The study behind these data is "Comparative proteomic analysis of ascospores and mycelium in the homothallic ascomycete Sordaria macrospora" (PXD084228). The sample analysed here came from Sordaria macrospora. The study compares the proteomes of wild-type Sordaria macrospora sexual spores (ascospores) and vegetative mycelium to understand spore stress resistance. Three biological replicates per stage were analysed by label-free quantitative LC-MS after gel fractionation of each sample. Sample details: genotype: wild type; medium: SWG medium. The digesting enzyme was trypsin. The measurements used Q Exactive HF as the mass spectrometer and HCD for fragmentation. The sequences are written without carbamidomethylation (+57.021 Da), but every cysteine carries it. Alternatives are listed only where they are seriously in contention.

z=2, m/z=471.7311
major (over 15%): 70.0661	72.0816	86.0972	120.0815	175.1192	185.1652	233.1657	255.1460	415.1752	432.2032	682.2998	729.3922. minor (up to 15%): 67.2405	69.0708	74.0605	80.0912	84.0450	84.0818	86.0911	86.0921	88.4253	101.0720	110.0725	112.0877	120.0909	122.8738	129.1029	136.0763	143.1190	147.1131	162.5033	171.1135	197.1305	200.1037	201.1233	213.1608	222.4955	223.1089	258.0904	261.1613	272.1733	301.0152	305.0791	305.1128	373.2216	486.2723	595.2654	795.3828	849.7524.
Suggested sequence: FISYPCR
ID confidence: 98%
PTMs: only the fixed ones
Formula: C43H63N11O11S
Calculated mass: 941.4429 Da
Matched intensity: 66%
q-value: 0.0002
Taxon: Sordaria macrospora
Measured neutral mass: 941.448 Da
Order not shown by the fragments: P5-C6
Assignments: 175.1192 [y1]; 432.2032 [y3]; 595.2654 [y4]; 682.2998 [y5]; 795.3828 [y6]; 261.1613 [b2]; 415.1752 [y3-NH3]; 233.1657 [a2]; 201.1233 [int IS]; 258.0904 [int PC]; 70.0661 [immonium P]; 86.0972 [immonium L/I]; 112.0877 [immonium R-NH3]; 120.0815 [immonium F]; 136.0763 [immonium Y]